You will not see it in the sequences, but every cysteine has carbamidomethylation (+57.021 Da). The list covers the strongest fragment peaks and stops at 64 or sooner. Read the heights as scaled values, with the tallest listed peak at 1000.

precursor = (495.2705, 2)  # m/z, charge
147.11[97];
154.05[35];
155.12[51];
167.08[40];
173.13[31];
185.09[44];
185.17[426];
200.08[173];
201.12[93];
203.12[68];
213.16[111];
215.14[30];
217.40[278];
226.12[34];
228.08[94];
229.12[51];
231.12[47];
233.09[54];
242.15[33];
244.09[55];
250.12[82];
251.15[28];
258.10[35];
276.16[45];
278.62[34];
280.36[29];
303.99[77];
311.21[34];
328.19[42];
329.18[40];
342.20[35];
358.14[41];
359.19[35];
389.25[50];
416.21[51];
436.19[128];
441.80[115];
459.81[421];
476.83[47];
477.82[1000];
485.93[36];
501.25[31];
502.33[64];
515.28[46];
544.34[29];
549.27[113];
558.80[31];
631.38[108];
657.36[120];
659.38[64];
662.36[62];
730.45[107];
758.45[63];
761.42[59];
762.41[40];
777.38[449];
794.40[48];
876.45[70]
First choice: LVDIICEK (prob. 99%)
Chemical formula: C43H76N10O14S
Precursor mass error: +0.1 ppm
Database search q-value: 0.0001
Observed mass: 988.526 Da
Residues the ladder does not order: none
Identified fragments: 147.11 y1, 185.17 a2, 213.16 b2, 276.16 y2, 328.19 b3, 342.20 DII internal, 436.19 y3, 549.27 y4, 662.36 y5, 777.38 y6, 876.45 y7
Another precursor seems to contribute: EMVEIITR/2 at m/z 495.77, with 389.25 y3, 502.33 y4, 631.38 y5, 730.45 y6

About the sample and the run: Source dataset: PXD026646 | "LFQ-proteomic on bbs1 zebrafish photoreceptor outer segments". The material is from Danio rerio. Outer segments isolated from dissected retinae, sucrose gradient enrichment, iST kit digestion (trypsin), iRT spike-in; nanoLC C18 (M-Class) on Q Exactive HF-X, DDA top20 HCD, label-free quantification. Experimental condition: material: photoreceptor outer segments (retina); genotype: bbs1 knockout; time: adult, 5 months; extract: sucrose gradient enriched outer segments. Cleaved with trypsin. The experiment used HCD for fragmentation.